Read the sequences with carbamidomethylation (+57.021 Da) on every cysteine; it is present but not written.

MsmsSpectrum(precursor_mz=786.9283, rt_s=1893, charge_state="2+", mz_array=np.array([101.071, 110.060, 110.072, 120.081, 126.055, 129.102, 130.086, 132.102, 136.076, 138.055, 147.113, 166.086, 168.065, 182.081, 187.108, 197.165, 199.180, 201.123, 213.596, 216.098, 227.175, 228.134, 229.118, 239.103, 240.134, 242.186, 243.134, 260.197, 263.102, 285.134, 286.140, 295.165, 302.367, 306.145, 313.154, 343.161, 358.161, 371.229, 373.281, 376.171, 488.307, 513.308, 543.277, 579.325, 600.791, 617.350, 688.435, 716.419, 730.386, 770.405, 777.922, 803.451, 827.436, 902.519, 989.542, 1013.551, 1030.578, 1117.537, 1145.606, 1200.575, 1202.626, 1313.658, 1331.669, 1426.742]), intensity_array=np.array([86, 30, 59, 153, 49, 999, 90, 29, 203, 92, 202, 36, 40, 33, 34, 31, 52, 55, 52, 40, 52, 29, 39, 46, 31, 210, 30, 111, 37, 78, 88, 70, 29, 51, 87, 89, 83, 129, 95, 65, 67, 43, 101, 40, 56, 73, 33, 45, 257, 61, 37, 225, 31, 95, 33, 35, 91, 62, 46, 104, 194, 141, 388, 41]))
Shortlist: {"IKEGDQVSVEDLLK": "99%"}
PTMs: none | Bond coverage: 13 of 13 | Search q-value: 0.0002 | Precursor neutral mass: 1571.842 Da | Cleavage: one end was not made by the enzyme | Order not shown by the fragments: none
Fragment ions: 147.11 y1+ +K | 260.20 y2+ +L | 373.28 y3+ +L | 488.31 y4+ +D | 617.35 y5+ +E | 716.42 y6+ +V | 803.45 y7+ +S | 902.52 y8+ +V | 1030.58 y9+ +Q | 1145.61 y10+ +D | 1202.63 y11+ +G | 1331.67 y12+ +E | 730.39 y13++ +K | 242.19 b2+ +IK | 371.23 b3+ +E | 543.28 b5+ +GD | 770.41 b7+ +QV | 1200.58 b11+ | 600.79 b11++ | 1313.66 b12+ +L | 1426.74 b13+ +L | 129.10 y1-H2O+ | 130.09 y1-NH3+ | 1013.55 y9-NH3+ | 777.92 p-H2O++ | 187.11 int. VS | 199.18 int. LL-CO | 201.12 int. VE-CO | 227.18 int. LL | 228.13 int. QV | 229.12 int. VE | 343.16 int. DQV | 358.16 int. EDL | 101.07 imm(Q)

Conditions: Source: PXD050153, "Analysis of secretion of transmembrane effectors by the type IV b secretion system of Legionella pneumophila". Biological source: Legionella pneumophila. Proteins were cut into peptides with trypsin. Note that the data were acquired on Q Exactive with HCD fragmentation.